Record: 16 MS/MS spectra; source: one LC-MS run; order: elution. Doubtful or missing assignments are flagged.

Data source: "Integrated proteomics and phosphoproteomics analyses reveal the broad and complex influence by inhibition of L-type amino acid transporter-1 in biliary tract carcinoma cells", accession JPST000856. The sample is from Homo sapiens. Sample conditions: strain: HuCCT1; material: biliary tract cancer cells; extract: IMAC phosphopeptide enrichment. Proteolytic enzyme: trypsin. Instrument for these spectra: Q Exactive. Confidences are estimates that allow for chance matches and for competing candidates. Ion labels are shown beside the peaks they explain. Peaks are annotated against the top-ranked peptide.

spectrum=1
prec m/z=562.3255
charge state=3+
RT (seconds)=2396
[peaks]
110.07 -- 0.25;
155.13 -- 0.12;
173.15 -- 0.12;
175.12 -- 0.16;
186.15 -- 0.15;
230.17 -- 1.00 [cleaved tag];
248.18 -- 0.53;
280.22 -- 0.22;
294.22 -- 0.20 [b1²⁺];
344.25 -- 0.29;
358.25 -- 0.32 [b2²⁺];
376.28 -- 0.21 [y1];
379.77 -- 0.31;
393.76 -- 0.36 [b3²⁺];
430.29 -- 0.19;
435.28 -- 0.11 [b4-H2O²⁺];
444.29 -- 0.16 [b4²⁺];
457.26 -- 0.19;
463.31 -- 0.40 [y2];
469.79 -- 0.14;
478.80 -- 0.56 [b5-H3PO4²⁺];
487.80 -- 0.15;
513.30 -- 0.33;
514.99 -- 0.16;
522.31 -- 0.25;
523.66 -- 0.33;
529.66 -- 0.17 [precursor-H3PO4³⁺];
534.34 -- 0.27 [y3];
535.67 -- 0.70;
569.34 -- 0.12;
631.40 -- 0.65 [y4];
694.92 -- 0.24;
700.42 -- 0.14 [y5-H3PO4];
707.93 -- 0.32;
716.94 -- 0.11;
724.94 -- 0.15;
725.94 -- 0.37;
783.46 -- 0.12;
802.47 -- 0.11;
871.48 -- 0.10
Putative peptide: [TMT6plex]-K[TMT6plex]QATS[Phospho]PASK[TMT6plex] [90%] / [TMT6plex]-K[TMT6plex]QAT[Phospho]SPASK[TMT6plex] [10%]
Species: Homo sapiens; Measured neutral mass: 1683.955 Da

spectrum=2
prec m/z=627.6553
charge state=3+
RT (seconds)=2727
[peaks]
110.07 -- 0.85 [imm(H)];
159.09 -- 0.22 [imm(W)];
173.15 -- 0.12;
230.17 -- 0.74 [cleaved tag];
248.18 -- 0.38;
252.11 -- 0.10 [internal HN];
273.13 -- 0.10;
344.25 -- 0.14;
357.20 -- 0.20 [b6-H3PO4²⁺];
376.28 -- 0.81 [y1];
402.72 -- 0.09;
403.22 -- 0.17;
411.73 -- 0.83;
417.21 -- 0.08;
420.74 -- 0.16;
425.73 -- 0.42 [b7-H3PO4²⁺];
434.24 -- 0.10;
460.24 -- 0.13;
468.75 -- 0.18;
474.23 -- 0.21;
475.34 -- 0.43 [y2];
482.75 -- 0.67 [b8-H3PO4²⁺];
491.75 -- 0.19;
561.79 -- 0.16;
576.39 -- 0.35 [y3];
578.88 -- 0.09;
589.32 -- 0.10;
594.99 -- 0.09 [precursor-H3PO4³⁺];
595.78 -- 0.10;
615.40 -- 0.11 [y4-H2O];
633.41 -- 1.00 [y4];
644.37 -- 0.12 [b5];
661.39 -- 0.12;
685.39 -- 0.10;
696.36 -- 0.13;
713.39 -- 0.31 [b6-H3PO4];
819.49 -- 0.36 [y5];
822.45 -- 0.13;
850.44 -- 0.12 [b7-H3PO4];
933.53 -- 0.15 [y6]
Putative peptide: [TMT6plex]-RGGSGS[Phospho]HNWGTVK[TMT6plex] [95%]
Species: Homo sapiens; Measured neutral mass: 1879.944 Da

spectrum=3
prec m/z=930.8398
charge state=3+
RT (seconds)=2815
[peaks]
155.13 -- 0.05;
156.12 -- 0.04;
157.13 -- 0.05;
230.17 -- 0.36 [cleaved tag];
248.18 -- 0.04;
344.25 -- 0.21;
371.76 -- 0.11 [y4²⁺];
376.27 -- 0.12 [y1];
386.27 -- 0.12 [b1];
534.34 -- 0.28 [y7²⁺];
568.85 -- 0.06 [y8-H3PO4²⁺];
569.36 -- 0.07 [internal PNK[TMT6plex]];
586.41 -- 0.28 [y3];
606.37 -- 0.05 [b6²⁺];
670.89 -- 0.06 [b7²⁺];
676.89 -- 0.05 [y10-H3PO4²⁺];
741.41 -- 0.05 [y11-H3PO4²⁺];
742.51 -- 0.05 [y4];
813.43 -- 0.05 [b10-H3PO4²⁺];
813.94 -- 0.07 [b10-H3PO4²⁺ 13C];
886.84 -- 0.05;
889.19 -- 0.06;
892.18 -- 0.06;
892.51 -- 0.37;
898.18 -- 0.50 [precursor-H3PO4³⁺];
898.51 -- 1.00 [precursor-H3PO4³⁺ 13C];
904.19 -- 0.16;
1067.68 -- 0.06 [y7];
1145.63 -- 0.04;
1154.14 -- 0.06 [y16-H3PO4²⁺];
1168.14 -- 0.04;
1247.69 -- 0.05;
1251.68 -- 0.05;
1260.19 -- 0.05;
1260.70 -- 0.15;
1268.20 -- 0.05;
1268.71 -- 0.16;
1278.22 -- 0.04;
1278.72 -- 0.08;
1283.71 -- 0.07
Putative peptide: [TMT6plex]-RPNK[TMT6plex]QEESES[Phospho]PVERPLK[TMT6plex] [95%] / [TMT6plex]-RPNK[TMT6plex]QEES[Phospho]ESPVERPLK[TMT6plex] [5%]
Species: Homo sapiens; Measured neutral mass: 2789.498 Da

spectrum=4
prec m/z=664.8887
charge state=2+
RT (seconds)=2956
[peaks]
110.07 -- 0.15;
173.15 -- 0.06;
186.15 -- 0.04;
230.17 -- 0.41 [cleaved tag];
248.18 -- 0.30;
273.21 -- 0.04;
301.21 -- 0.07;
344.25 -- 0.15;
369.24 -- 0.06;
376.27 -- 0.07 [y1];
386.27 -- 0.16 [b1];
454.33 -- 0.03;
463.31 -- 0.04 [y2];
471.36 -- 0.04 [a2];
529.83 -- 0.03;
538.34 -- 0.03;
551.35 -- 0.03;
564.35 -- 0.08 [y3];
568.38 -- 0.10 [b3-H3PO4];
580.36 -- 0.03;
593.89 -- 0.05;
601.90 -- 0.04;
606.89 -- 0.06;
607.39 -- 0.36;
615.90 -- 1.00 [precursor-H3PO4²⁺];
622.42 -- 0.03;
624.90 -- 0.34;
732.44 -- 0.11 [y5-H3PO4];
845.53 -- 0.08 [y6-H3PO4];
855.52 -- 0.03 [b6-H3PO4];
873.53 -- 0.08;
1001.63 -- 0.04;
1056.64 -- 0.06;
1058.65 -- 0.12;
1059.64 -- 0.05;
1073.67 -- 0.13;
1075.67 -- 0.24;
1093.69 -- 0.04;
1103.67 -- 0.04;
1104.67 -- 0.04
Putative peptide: [TMT6plex]-RIS[Phospho]VTSK[TMT6plex] [90%] / [TMT6plex]-RLS[Phospho]VTSK[TMT6plex] [10%]
Measured neutral mass: 1327.763 Da

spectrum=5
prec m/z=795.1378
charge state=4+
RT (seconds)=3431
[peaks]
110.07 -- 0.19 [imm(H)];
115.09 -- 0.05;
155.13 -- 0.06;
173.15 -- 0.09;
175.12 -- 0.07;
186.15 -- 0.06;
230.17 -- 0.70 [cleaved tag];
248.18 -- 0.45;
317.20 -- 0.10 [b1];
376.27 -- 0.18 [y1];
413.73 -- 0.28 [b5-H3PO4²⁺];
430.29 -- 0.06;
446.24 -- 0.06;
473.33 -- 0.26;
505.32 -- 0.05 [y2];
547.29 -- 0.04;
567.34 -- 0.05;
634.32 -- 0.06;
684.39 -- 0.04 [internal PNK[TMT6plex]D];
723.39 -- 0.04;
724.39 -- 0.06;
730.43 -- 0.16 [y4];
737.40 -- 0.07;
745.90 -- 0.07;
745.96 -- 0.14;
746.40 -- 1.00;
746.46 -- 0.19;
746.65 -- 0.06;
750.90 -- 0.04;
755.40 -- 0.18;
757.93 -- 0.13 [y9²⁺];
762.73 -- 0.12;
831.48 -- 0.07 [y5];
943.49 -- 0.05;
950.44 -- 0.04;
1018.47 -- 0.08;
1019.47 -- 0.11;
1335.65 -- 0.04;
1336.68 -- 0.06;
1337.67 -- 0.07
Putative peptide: [TMT6plex]-SRFHS[Phospho]PSTTWS[Phospho]PNK[TMT6plex]DTPQEK[TMT6plex] [65%] / [TMT6plex]-SRFHS[Phospho]PS[Phospho]TTWSPNK[TMT6plex]DTPQEK[TMT6plex] [10%] / [TMT6plex]-SRFHS[Phospho]PST[Phospho]TWSPNK[TMT6plex]DTPQEK[TMT6plex] [10%] / [TMT6plex]-SRFHS[Phospho]PSTT[Phospho]WSPNK[TMT6plex]DTPQEK[TMT6plex] [5%]
Species: Homo sapiens; Measured neutral mass: 3176.522 Da

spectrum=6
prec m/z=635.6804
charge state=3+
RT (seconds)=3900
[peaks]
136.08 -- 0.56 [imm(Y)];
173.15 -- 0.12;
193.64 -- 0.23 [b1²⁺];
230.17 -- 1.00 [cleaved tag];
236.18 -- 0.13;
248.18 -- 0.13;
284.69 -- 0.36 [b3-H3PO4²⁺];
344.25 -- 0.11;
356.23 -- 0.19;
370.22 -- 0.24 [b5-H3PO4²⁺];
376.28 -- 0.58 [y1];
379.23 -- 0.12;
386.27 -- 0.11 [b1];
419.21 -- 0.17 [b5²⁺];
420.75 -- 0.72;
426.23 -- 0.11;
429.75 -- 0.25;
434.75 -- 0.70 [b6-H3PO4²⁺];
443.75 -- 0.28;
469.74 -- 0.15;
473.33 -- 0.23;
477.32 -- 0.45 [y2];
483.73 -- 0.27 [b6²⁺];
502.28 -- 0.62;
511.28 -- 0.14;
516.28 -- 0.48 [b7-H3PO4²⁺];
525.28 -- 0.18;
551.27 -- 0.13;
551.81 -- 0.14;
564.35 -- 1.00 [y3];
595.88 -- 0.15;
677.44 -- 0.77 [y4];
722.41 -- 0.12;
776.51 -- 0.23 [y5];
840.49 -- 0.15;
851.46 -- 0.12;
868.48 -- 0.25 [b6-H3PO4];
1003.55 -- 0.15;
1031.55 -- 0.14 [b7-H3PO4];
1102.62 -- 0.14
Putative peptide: [TMT6plex]-RLS[Phospho]GNEYVLSTK[TMT6plex] [99%]
Species: Homo sapiens; Measured neutral mass: 1904.019 Da

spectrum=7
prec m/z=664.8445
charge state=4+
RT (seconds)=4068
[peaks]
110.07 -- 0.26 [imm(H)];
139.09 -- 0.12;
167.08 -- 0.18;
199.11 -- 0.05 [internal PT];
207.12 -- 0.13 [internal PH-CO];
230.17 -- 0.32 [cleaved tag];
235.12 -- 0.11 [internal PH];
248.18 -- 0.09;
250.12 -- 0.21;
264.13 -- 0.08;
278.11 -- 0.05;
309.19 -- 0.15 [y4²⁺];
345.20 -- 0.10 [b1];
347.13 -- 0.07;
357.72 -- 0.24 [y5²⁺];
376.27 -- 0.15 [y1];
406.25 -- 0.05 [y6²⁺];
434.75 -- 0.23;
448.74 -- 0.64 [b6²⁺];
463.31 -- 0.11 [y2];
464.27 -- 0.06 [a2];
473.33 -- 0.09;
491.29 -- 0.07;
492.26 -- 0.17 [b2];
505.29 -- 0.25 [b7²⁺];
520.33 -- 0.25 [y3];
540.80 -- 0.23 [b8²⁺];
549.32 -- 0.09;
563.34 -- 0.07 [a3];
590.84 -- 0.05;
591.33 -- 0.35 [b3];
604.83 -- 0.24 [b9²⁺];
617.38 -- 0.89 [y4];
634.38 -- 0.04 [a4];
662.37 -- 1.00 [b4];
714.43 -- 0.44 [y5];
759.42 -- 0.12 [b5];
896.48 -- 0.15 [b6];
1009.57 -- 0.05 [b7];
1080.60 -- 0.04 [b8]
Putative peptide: [TMT6plex]-DFVAPHLAQPTGSQS[Phospho]PPPGSK[TMT6plex] [70%] / [TMT6plex]-DFVAPHLAQPTGS[Phospho]QSPPPGSK[TMT6plex] [15%] / [TMT6plex]-DFVAPHLAQPT[Phospho]GSQSPPPGSK[TMT6plex] [10%]
Species: Homo sapiens; Measured neutral mass: 2655.349 Da

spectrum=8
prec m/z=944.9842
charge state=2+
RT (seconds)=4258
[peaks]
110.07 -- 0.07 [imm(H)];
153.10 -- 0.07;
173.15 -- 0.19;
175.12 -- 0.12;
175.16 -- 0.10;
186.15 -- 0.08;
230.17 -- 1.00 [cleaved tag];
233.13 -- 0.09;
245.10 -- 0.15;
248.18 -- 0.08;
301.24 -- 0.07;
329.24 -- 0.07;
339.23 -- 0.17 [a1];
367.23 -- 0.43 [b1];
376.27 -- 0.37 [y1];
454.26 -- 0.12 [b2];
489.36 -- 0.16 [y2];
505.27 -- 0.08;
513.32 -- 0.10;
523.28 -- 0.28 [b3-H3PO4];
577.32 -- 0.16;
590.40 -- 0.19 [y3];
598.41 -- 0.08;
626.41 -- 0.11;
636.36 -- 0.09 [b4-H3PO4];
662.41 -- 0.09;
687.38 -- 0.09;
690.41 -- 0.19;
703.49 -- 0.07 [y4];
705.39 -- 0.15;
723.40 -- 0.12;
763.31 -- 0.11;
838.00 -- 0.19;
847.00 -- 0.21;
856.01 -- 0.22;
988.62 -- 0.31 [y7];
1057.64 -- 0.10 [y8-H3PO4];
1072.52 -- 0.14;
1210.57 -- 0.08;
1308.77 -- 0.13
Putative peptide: [TMT6plex]-HSS[Phospho]IS[Phospho]PSTLTLK[TMT6plex] [80%] / [TMT6plex]-HSS[Phospho]ISPS[Phospho]TLTLK[TMT6plex] [10%]
Species: Homo sapiens; Measured neutral mass: 1887.954 Da

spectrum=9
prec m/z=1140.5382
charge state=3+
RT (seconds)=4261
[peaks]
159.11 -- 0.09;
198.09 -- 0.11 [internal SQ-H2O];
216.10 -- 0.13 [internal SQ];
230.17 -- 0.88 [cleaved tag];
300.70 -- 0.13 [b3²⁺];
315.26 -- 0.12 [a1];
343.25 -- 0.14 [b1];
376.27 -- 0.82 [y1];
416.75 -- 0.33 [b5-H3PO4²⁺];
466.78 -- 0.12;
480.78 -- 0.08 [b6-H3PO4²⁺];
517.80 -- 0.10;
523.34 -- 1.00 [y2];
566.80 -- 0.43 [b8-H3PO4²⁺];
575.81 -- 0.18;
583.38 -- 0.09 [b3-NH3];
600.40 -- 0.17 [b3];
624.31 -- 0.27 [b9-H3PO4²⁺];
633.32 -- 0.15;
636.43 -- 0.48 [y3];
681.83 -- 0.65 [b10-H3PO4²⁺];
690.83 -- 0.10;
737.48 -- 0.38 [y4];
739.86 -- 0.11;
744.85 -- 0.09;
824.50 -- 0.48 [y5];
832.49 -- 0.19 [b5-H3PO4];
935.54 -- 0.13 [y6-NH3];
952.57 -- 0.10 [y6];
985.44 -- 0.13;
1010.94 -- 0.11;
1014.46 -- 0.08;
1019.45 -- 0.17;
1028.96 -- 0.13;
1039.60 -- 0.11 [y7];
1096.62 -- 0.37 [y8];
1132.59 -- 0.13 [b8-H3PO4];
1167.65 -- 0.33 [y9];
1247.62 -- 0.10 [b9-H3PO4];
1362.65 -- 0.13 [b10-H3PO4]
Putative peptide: [TMT6plex]-LTRYS[Phospho]QGDDDGSSSSGGSSVAGSQSTLFK[TMT6plex] [98%]
Species: Homo sapiens; Measured neutral mass: 3418.593 Da

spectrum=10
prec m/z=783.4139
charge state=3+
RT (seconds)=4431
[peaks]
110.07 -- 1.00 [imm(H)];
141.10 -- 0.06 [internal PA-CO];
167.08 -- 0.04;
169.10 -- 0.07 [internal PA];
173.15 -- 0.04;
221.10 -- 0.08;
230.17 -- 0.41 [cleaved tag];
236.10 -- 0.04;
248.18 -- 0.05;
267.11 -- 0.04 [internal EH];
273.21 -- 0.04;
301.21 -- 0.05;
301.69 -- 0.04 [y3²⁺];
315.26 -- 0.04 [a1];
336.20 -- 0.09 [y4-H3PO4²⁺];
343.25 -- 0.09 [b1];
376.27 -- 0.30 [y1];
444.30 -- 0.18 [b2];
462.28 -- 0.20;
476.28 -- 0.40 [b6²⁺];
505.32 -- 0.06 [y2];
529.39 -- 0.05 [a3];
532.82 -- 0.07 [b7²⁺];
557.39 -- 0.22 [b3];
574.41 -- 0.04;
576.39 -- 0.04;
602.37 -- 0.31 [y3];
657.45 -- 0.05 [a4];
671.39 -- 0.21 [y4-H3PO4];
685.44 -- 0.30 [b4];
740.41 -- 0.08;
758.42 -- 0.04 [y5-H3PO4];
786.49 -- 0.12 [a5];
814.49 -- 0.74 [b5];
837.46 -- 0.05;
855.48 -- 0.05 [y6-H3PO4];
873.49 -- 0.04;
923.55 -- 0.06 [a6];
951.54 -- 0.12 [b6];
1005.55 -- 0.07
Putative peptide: [TMT6plex]-LTIQEHLYPAPSS[Phospho]PEK[TMT6plex] [90%] / [TMT6plex]-LTIQEHLY[Phospho]PAPSSPEK[TMT6plex] [5%]
Species: Homo sapiens; Measured neutral mass: 2347.220 Da

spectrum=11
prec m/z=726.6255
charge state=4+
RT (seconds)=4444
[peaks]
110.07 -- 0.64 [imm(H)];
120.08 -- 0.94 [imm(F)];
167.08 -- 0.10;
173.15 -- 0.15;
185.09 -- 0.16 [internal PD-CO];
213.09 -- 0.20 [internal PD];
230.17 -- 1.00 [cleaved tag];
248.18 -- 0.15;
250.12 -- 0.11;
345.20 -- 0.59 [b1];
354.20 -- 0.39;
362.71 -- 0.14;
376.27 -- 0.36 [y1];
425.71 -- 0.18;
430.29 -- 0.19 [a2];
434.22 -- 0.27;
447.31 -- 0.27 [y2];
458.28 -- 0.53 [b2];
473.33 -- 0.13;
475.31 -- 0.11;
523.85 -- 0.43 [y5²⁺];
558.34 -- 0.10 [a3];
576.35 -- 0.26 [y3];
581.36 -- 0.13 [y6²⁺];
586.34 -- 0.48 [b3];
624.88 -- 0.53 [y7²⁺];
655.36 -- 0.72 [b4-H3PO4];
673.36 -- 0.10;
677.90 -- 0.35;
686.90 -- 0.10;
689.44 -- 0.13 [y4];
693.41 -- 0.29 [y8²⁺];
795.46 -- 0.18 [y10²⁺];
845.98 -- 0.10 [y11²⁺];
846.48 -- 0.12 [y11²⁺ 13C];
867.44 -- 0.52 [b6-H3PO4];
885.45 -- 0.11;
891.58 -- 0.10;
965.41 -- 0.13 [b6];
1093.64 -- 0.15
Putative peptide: [TMT6plex]-DLQS[Phospho]PDFTTGFHSDK[TMT6plex]IEAK[TMT6plex] [99%]
Species: Homo sapiens; Measured neutral mass: 2902.473 Da

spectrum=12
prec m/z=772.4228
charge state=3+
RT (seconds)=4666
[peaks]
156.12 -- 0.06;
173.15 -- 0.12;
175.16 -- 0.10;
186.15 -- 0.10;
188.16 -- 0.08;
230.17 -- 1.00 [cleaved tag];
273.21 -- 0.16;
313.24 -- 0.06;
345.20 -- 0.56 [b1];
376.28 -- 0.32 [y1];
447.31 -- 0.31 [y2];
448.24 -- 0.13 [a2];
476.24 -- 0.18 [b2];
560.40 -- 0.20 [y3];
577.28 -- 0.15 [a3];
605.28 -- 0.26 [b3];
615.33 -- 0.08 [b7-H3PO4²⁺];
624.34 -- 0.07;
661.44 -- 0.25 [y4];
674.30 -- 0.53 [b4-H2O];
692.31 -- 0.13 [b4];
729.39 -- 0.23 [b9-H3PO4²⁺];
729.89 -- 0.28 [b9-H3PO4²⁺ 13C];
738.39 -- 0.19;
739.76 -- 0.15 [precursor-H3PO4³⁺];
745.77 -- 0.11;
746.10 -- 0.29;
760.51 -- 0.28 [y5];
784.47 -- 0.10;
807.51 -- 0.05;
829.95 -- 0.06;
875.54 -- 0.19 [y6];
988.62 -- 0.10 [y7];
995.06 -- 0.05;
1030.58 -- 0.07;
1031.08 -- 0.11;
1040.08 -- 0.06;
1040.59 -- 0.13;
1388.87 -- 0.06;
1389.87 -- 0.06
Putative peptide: [TMT6plex]-DMESPT[Phospho]K[TMT6plex]LDVTLAK[TMT6plex] [70%] / [TMT6plex]-DMES[Phospho]PTK[TMT6plex]LDVTLAK[TMT6plex] [25%]
Species: Homo sapiens; Measured neutral mass: 2314.247 Da

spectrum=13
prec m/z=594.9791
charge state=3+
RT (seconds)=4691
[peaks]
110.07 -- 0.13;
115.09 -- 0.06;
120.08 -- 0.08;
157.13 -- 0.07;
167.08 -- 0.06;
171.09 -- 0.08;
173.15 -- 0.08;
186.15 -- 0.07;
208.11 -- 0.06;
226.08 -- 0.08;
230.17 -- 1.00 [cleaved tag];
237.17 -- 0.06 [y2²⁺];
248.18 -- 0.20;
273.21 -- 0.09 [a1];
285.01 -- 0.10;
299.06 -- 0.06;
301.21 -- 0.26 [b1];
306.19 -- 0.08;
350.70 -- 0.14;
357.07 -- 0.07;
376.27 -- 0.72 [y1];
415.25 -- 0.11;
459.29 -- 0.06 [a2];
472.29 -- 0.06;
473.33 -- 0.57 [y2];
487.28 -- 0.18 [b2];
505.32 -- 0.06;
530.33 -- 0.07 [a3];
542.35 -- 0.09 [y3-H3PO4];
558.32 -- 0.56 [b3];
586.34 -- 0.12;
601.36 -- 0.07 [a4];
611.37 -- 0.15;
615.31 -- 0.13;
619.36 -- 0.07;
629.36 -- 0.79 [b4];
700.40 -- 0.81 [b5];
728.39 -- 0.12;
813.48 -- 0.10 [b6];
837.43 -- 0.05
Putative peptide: [TMT6plex]-AWAAALENSS[Phospho]PK[TMT6plex] [90%] / [TMT6plex]-AWAAALENS[Phospho]SPK[TMT6plex] [10%]
Species: Homo sapiens; Measured neutral mass: 1781.915 Da

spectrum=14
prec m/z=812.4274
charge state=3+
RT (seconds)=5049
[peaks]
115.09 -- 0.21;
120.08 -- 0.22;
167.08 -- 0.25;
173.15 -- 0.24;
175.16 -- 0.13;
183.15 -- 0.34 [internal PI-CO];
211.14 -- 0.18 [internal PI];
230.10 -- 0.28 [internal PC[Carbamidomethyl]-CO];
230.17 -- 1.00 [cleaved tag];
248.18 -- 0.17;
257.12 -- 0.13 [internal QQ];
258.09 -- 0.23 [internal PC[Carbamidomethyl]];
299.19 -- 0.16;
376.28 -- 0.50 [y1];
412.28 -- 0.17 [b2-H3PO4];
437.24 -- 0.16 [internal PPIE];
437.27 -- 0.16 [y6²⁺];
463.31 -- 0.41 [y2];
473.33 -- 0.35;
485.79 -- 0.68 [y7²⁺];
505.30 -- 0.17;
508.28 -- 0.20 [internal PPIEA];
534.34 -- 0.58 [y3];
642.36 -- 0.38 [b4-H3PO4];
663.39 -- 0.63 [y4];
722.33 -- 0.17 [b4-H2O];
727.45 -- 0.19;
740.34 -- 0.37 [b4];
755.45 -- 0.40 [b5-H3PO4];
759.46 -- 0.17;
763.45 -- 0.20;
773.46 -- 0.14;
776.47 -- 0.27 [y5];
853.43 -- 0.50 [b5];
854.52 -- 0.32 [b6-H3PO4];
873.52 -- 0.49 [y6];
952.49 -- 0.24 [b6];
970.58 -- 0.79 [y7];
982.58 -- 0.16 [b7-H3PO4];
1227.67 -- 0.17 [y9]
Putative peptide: [TMT6plex]-S[Phospho]LTELVQQPC[Carbamidomethyl]PPIEASK[TMT6plex] [95%]
Species: Homo sapiens; Measured neutral mass: 2434.260 Da

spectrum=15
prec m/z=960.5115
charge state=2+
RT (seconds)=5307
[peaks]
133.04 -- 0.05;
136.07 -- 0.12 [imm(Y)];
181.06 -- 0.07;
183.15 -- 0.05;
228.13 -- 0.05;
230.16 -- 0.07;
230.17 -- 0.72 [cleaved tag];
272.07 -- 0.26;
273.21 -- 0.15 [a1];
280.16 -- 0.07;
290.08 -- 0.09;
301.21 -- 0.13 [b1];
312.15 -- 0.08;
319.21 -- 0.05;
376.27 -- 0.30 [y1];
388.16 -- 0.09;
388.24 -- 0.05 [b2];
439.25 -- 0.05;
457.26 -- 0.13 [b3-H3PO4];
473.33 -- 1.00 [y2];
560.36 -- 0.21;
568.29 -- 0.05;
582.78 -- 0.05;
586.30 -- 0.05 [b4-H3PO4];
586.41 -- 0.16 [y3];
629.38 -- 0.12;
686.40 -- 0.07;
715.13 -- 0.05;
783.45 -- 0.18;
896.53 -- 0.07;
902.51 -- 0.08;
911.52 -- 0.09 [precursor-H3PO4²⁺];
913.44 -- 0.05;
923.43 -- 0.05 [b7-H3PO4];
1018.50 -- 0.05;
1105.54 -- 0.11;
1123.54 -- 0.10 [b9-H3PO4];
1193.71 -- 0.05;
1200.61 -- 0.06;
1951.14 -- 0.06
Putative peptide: [TMT6plex]-ASS[Phospho]ESSYLSILPK[TMT6plex] [70%] / [TMT6plex]-ASSES[Phospho]SYLSILPK[TMT6plex] [15%] / [TMT6plex]-ASSESS[Phospho]YLSILPK[TMT6plex] [10%]
Species: Homo sapiens; Measured neutral mass: 1919.008 Da

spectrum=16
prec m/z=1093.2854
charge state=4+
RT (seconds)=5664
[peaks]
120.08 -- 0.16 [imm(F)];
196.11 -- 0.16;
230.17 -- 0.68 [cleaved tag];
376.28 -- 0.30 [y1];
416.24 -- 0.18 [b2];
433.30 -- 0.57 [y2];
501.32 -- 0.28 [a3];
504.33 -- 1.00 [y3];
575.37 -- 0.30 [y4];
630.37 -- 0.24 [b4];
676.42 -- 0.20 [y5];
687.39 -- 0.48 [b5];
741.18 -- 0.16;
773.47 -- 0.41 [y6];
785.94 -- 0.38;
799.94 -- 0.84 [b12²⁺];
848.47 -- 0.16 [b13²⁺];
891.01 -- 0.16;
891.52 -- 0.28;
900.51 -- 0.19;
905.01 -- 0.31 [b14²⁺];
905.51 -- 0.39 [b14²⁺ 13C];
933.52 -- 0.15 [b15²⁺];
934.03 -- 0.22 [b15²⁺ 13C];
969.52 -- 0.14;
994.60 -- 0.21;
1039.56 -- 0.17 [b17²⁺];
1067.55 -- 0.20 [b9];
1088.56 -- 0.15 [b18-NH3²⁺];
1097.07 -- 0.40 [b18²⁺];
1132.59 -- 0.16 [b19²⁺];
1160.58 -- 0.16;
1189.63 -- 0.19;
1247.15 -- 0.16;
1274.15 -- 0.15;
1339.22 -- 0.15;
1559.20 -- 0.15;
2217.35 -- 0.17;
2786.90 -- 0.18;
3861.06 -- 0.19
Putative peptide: [TMT6plex]-EGITGPPADSSK[TMT6plex]PIGPDDAIDALSSDFTC[Carbamidomethyl]GS[Phospho]PTAAGK[TMT6plex] [85%] / [TMT6plex]-EGITGPPADSSK[TMT6plex]PIGPDDAIDALSSDFT[Phospho]C[Carbamidomethyl]GSPTAAGK[TMT6plex] [10%]
Species: Homo sapiens; Measured neutral mass: 4369.112 Da